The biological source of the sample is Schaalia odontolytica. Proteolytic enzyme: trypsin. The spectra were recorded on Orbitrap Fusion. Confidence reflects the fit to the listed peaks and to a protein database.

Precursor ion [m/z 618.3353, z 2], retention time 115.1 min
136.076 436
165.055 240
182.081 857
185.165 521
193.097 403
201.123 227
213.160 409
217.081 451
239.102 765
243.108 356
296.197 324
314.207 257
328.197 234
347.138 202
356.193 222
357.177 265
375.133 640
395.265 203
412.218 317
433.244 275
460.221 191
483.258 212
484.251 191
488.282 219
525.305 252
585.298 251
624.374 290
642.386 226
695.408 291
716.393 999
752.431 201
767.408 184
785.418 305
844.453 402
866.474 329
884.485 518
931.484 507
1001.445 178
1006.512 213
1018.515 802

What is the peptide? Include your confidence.
IVTVTGAAGNIGY [very strong]

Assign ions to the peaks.
182.081  y1
239.102  y2
213.160  b2
314.207  b3
642.386  b7
884.485  b10
296.197  b3-H2O
395.265  b4-H2O
624.374  b7-H2O
695.408  b8-H2O
752.431  b9-H2O
866.474  b10-H2O
185.165  a2
243.108  AGN internal
356.193  AGNI internal
136.076  immonium Y

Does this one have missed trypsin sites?
Count: 0.

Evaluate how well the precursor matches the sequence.
A theoretical m/z of 618.3352 puts the error at +0.2 ppm.

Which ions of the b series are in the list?
b2, b3, b7 and b10.